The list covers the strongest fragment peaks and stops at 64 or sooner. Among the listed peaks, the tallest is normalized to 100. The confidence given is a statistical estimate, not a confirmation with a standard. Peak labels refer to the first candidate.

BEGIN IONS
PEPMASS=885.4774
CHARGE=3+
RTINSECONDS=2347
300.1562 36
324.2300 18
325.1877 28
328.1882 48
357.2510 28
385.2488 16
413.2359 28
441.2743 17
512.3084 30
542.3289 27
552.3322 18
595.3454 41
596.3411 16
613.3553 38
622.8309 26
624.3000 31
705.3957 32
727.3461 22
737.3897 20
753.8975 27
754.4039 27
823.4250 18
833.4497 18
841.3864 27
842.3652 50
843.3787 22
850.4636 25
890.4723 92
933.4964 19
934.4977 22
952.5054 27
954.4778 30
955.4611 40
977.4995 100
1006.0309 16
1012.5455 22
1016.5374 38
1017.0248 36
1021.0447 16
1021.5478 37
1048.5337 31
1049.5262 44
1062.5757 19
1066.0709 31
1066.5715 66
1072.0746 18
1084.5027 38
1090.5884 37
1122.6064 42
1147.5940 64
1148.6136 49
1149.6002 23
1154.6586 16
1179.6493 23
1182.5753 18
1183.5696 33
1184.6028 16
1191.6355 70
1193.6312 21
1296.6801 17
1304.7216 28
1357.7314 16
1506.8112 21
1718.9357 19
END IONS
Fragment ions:
mz,ion
357.2510,y3
542.3289,y5
705.3957,y6
833.4497,y7
890.4723,y8
977.4995,y9
1090.5884,y10
1191.6355,y11
1304.7216,y12
1021.5478,y19²⁺
1072.0746,y20²⁺
328.1882,b3
441.2743,b4
512.3084,b5
613.3553,b6
1122.6064,b11
850.4636,y16-NH3²⁺
1012.5455,y19-H2O²⁺
595.3454,b6-H2O
Sequence: VEVLATPIN[Deamidated]PSDILTLSGQYGQLPK (90%)
Modified residues: deamidation on N9 | Molecular formula: C120H196N28O39 | Explained intensity: 38% | Cleavages seen: 14 of 24 | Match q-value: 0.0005 | Source protein: enoyl-[acyl-carrier-protein] reductase (MXAN_0845, Q1DE16) | Protein's organism: Myxococcus xanthus | Measured neutral mass: 2653.410 Da | Order not fixed by the main ion series: V1-V3, P7-S11, D12-I13, G21-Q22, L23-K25

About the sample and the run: Species sampled: Myxococcus xanthus. The sample: material: cells; treatment: biotin 100 µM and cephalexin 35 µg/ml; time: 4 h; medium: 1% CTT liquid medium; extract: streptavidin enrichment of biotinylated proteins, on-bead tryptic digest. The sample was digested using trypsin. Data were collected with HCD fragmentation on Orbitrap Exploris 480.